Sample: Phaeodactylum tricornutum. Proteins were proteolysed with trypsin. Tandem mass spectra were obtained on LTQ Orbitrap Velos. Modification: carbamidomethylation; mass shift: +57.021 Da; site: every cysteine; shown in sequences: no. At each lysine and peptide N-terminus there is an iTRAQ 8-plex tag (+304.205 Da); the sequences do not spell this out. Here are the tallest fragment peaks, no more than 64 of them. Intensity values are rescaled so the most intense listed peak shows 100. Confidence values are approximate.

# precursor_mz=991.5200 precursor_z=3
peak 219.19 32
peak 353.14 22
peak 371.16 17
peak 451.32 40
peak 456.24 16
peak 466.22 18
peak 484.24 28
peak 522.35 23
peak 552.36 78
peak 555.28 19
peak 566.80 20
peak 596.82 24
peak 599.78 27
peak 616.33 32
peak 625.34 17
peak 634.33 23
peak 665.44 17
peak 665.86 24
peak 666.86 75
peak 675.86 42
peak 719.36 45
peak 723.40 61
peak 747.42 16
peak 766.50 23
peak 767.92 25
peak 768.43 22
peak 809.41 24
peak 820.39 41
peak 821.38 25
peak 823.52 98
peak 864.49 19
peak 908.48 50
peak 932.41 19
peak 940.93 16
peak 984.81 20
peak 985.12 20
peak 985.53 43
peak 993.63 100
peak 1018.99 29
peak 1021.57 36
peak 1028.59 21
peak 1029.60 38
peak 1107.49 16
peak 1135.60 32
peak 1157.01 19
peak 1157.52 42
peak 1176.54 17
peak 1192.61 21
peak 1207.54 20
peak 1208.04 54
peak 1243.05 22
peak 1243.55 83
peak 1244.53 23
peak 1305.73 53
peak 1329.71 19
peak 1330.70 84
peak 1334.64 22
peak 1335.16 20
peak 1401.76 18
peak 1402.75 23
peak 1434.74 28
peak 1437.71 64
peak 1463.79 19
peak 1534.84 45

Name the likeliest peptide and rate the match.
AM[Oxidation]GQTVLNGIETDDDVGLGTITK (confidence 99%)

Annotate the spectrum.
451.32 (y1), 552.36 (y2), 665.44 (y3), 766.50 (y4), 809.41 (b5), 823.52 (y5), 908.48 (b6), 985.53 (precursor-H2O^3+), 993.63 (y7), 1021.57 (b7), 1135.60 (b8), 1192.61 (b9), 1305.73 (b10), 1434.74 (b11)

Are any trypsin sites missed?
None were missed.

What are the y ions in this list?
y1, y2, y3, y4, y5 and y7.

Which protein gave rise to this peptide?
USP domain-containing protein (PHATRDRAFT_974, B7FNV8), residues 298 to 320.